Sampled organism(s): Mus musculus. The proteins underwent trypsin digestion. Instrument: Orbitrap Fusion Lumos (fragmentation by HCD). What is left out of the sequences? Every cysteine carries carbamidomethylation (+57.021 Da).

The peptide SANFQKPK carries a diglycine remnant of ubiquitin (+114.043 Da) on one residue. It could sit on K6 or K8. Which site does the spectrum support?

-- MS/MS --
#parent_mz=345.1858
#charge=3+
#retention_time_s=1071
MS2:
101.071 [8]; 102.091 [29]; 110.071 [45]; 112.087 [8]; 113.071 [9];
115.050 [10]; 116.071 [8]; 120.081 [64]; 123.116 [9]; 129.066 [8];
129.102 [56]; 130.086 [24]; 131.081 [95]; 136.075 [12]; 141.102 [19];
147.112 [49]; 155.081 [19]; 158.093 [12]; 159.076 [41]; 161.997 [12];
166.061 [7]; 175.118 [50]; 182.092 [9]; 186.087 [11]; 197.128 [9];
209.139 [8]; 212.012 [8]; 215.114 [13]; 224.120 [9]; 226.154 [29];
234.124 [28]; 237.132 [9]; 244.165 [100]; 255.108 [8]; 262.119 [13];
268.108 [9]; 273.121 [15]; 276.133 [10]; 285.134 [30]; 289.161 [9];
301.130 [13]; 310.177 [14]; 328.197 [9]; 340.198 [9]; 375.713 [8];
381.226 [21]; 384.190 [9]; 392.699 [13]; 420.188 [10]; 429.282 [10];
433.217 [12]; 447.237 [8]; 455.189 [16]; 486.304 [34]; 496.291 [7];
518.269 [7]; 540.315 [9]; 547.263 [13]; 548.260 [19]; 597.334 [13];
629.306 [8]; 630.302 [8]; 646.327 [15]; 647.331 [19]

Site = K6; peptide = SANFQK[GG]PK. Putting the modification on K6 matches y1 at 147.112 and y2 at 244.165; putting it on K8 does not.

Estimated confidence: confident
Assignments:
- immonium Q, 101.071
- immonium F, 120.081
- y1-18, 129.102
- y1-17, 130.086
- a2, 131.081
- y1, 147.112
- b2, 159.076
- y2-18, 226.154
- y2, 244.165
- b3-18, 255.108
- b3, 273.121
- y5^2, 381.226
- b4, 420.188
- y3, 486.304
- internal-FQK[GG], 518.269
- y4-17, 597.334